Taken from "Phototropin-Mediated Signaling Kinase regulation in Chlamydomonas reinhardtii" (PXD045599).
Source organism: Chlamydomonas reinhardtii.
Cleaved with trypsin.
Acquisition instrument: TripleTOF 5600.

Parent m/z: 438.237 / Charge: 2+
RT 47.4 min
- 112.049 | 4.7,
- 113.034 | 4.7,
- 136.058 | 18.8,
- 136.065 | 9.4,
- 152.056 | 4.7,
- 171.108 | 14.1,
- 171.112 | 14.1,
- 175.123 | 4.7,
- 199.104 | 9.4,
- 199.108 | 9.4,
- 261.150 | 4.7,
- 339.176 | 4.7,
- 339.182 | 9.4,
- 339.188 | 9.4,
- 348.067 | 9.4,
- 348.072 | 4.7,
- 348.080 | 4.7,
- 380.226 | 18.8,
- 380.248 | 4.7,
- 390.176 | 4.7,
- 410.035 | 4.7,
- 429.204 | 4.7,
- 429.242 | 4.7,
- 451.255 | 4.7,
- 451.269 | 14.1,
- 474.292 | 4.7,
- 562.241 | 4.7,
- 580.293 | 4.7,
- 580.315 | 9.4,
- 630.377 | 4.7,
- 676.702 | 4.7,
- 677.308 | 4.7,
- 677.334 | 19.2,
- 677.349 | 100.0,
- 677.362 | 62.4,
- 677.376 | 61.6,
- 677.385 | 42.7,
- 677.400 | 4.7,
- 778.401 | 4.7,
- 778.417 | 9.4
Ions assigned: 171.112 (a2), 199.108 (b2), 339.182 (y5 2+), 451.269 (y3), 580.315 (y4), 677.362 (y5), 778.417 (y6)
Candidates:
#1 PTPEYLR (good)
Mods: none
Elemental formula: C40H62N10O12
Calculated mass: 874.4549 Da
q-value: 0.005
Source protein: Uncharacterized protein (CHLRE_03g144647v5, A0A2K3DV67)
Protein positions: 109-115
Observed mass: 874.459 Da
Termini: one end was not made by the enzyme
Order not fixed by the main ion series: Y5-R7